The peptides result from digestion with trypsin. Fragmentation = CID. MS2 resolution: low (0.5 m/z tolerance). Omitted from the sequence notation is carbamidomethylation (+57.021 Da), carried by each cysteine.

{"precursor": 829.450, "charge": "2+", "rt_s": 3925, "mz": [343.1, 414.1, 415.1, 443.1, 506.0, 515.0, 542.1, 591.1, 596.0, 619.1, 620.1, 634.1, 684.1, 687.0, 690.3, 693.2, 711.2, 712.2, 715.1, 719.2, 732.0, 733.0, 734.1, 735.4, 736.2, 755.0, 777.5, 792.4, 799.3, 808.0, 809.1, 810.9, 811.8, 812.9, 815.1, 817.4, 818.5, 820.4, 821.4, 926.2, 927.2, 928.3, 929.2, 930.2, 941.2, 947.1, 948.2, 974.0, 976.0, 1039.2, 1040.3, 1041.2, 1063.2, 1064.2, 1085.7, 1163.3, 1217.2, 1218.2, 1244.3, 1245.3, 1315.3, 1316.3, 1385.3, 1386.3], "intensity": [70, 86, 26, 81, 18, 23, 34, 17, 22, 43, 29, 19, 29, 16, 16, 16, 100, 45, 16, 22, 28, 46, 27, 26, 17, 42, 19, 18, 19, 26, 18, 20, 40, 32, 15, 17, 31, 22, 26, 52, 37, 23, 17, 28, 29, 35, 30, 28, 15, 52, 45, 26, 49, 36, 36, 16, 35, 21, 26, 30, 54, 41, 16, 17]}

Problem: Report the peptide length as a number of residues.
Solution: It has 15 residues.

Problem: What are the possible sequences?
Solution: DYINIITNPSLAPAR
Conf.: 0.99

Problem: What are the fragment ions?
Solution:
343.1 → y3
414.1 → y4
415.1 → y4 13C
506.0 → b4
591.1 → a5
619.1 → b5
690.3 → y13++
693.2 → y7-H2O
711.2 → y7
712.2 → y7 13C
715.1 → b6-NH3
732.0 → b6
815.1 → b7-H2O
820.4 → p-H2O++
926.2 → y9
927.2 → y9 13C
930.2 → b8-NH3
947.1 → b8
1039.2 → y10
1244.3 → b11
1315.3 → b12
1316.3 → b12 13C

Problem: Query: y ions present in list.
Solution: y3, y4, y7, y9, y10 and y13.

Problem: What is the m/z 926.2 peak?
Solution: m/z 926.2 is due to y9, that is, the last 9 residues (TNPSLAPAR), charge 1+.

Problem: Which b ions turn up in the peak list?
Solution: b4, b5, b6, b8, b11 and b12.